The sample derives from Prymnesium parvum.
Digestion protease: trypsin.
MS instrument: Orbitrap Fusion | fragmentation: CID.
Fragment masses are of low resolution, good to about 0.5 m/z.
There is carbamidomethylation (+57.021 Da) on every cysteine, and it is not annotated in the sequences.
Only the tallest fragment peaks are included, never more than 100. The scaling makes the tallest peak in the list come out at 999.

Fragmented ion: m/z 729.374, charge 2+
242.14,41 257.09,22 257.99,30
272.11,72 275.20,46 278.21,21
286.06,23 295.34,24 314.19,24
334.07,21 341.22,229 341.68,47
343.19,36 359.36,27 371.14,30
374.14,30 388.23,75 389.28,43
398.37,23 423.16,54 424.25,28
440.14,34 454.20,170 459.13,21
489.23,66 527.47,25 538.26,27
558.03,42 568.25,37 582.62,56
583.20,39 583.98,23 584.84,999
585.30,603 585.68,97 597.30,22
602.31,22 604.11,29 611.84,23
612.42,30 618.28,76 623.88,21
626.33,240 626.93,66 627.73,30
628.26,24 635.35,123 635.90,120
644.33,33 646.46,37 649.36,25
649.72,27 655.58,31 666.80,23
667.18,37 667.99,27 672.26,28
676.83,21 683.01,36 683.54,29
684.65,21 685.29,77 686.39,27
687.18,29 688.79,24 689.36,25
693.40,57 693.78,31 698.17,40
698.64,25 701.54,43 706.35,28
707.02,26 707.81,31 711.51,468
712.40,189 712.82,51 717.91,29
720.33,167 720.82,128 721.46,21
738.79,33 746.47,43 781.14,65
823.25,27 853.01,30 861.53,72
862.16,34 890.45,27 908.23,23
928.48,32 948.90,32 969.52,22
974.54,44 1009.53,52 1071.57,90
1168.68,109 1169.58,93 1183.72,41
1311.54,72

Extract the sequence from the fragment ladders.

The precursor appears at m/z 729.374 with charge 2+; its neutral mass is 1456.733 Da.

y ions read from the C-terminal end; the starting point is water plus a proton (19.018):
y2 275.20: +256.18 = a mass that would fit K/Q + K/Q
y3 388.23: +113.03 = L/I
y4 489.23: +101.00 = T
y5 618.28: +129.05 = E
y6 746.47: +128.19 = K/Q
y7 861.53: +115.06 = D
y8 974.54: +113.01 = L/I
y9 1071.57: +97.03 = P
y10 1168.68: +97.11 = P
From the end of the y ladder to the whole peptide (MH+): 289.06 = tentatively C(+57.02) + E, order unknown

b series, reading in from the N-terminus, initial value a proton (1.007):
b 597.30: +596.29 = a stretch of undetermined residues
b 969.52: +372.22 = a mass that would fit W + W
b 1183.72: +214.20 = tentatively D + V, or L/I + T, order unknown
b 1311.54: +127.82 = K/Q
Subtract the last b ion from the whole peptide (MH+, less water): 128.19 = K/Q

What the steps support is [289.06 Da]PPLD(K/Q)ETL(K/Q)(K/Q); they leave the rest open. Any L could be I.

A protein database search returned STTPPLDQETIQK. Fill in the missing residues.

The gap of 289.06 is STT, calculated 289.127.
The whole peptide comes to 1456.741 Da, against 1456.733 measured.

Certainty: almost certain
Ions assigned:
275.20  y2
388.23  y3
489.23  y4
618.28  y5
746.47  y6
861.53  y7
974.54  y8
1071.57  y9
1168.68  y10
584.84  y10²⁺
635.35  y11²⁺
597.30  b6
969.52  b9
1183.72  b11
1311.54  b12
626.33  y11-H2O²⁺
272.11  b3-H2O
720.33  parent-H2O²⁺
1169.58  y10 iso1